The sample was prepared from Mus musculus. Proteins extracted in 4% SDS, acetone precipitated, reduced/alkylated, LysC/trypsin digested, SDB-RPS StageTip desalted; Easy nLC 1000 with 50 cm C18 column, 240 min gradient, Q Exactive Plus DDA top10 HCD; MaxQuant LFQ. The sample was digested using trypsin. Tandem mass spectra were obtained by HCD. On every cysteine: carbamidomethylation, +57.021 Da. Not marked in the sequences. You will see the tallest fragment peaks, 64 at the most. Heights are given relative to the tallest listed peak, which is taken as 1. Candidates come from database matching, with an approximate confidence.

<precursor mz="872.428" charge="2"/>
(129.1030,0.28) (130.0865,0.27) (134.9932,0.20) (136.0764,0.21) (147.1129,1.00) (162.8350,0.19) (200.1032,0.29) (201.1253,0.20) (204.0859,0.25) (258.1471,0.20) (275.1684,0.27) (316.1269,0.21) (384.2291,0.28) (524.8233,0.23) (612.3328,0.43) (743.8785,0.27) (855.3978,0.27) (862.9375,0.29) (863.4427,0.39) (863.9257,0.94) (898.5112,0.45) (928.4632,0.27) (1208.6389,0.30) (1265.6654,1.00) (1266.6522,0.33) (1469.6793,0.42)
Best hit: GSNGYGFYLRAGPEQK - fairly confident
Mods: none
Formula: C78H114N22O24
Bonds covered: 6 of 15
Protein match: Na(+)/H(+) exchange regulatory cofactor NHE-RF3 (Pdzk1, Q9JIL4)
Taxon: Mus musculus
Neutral mass: 1742.841 Da
Fragment matches: {"129.1030": "y1-H2O", "130.0865": "y1-NH3", "136.0764": "imm Y", "147.1129": "y1", "258.1471": "y2-NH3", "275.1684": "y2", "316.1269": "b4", "898.5112": "y8", "1208.6389": "y10", "1265.6654": "y11", "1469.6793": "b14"}